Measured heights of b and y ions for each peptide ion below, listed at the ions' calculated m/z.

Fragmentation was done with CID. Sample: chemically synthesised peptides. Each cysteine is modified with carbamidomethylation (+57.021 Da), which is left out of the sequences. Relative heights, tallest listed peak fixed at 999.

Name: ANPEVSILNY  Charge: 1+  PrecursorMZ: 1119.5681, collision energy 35
409.208|41 = y3, 412.183|34 = b4, 511.251|132 = b5, 522.292|21 = y4, 598.283|99 = b6, 609.324|121 = y5, 708.393|141 = y6, 711.367|494 = b7,
824.451|999 = b8, 837.435|33 = y7, 934.488|619 = y8, 938.494|821 = b9, 1048.531|3 = y9

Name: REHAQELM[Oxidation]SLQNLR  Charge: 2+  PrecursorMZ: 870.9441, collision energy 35
286.151|110 = b2, 288.203|38 = y2, 402.246|87 = y3, 423.210|142 = b3, 439.232|47 = y7^2, 494.247|70 = b4, 506.237|57 = b8^2, 530.305|118 = y4,
549.753|7 = b9^2, 560.295|75 = y9^2, 606.296|77 = b10^2, 622.306|119 = b5, 624.324|21 = y10^2, 643.389|199 = y5, 659.843|46 = y11^2, 670.325|230 = b11^2,
727.346|246 = b12^2, 728.372|112 = y12^2, 730.421|215 = y6, 751.348|999 = b6, 783.888|437 = b13^2, 792.894|174 = y13^2, 864.432|82 = b7, 877.456|16 = y7,
990.540|451 = y8, 1011.468|87 = b8, 1098.500|49 = b9, 1119.583|129 = y9, 1211.584|100 = b10, 1247.641|65 = y10, 1318.678|91 = y11, 1339.642|72 = b11,
1453.685|53 = b12, 1455.737|194 = y12, 1566.769|261 = b13, 1584.780|161 = y13

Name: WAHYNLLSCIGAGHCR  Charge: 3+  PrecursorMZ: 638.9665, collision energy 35
236.608|27 = y3^2, 258.124|38 = b2, 265.119|51 = y4^2, 300.637|36 = y5^2, 329.148|211 = y6^2, 335.150|126 = y2, 385.690|87 = y7^2, 393.190|14 = b6^2,
395.183|153 = b3, 449.732|44 = b7^2, 465.705|57 = y8^2, 472.209|117 = y3, 493.248|52 = b8^2, 509.221|215 = y9^2, 529.230|398 = y4, 558.246|81 = b4,
565.763|138 = y10^2, 573.263|131 = b9^2, 600.267|204 = y5, 622.305|224 = y11^2, 629.805|273 = b10^2, 657.289|999 = y6, 658.316|379 = b11^2, 672.289|56 = b5,
679.327|273 = y12^2, 693.835|15 = b12^2, 722.346|20 = b13^2, 760.858|718 = y13^2, 770.373|162 = y7, 785.373|137 = b6, 790.875|107 = b14^2, 829.388|624 = y14^2,
864.906|120 = y15^2, 870.890|103 = b15^2, 898.457|126 = b7, 930.403|91 = y8, 985.489|63 = b8, 1017.435|132 = y9, 1130.519|32 = y10, 1145.520|99 = b9,
1243.603|3 = y11, 1258.604|51 = b10, 1315.625|17 = b11, 1357.646|11 = y12, 1386.662|11 = b12, 1443.684|9 = b13

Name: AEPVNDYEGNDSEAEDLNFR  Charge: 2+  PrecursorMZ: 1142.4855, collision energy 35
322.187|29 = y2, 397.208|49 = b4, 436.230|241 = y3, 511.251|22 = b5, 549.314|348 = y4, 598.265|6 = y10^2, 626.278|73 = b6, 655.286|19 = y11^2,
664.341|650 = y5, 748.318|3 = y13^2, 789.341|164 = b7, 793.384|386 = y6, 829.850|35 = y14^2, 864.421|653 = y7, 918.384|299 = b8, 944.385|68 = y16^2,
975.405|115 = b9, 993.464|169 = y8, 993.919|169 = y17^2, 1080.496|526 = y9, 1089.448|158 = b10, 1195.523|267 = y10, 1204.475|201 = b11, 1291.507|95 = b12,
1309.566|133 = y11, 1366.587|999 = y12, 1420.550|285 = b13, 1491.587|181 = b14, 1495.630|529 = y13, 1620.630|239 = b15, 1658.693|422 = y14, 1735.657|163 = b16,
1773.720|240 = y15, 1848.741|148 = b17, 1887.763|286 = y16, 1962.784|89 = b18

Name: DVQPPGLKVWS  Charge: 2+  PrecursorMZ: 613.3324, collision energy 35
215.103|91 = b2, 292.129|63 = y2, 343.161|237 = b3, 345.203|1 = y6^2, 391.198|14 = y3, 393.729|28 = y7^2, 440.214|27 = b4, 442.255|65 = y8^2,
467.771|4 = b9^2, 506.285|165 = y9^2, 519.293|107 = y4, 537.267|8 = b5, 555.819|23 = y10^2, 560.811|579 = b10^2, 594.288|30 = b6, 632.377|6 = y5,
689.398|7 = y6, 707.372|76 = b7, 786.451|56 = y7, 835.467|29 = b8, 883.504|999 = y8, 934.536|180 = b9, 1011.562|18 = y9, 1110.631|1 = y10,
1120.615|23 = b10

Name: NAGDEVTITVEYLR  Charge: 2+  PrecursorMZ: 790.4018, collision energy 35
243.109|10 = b3, 288.203|39 = y2, 358.136|71 = b4, 447.258|4 = y7^2, 451.266|157 = y3, 487.178|93 = b5, 547.316|7 = y9^2, 580.309|340 = y4,
586.247|279 = b6, 669.351|55 = y11^2, 679.377|234 = y5, 687.294|90 = b7, 697.862|44 = y12^2, 733.380|71 = y13^2, 780.425|732 = y6, 800.378|50 = b8,
893.509|344 = y7, 901.426|57 = b9, 994.557|999 = y8, 1000.495|52 = b10, 1093.625|320 = y9, 1129.537|78 = b11, 1222.668|125 = y10, 1292.600|37 = b12,
1337.695|61 = y11, 1394.716|118 = y12, 1405.685|52 = b13, 1465.753|3 = y13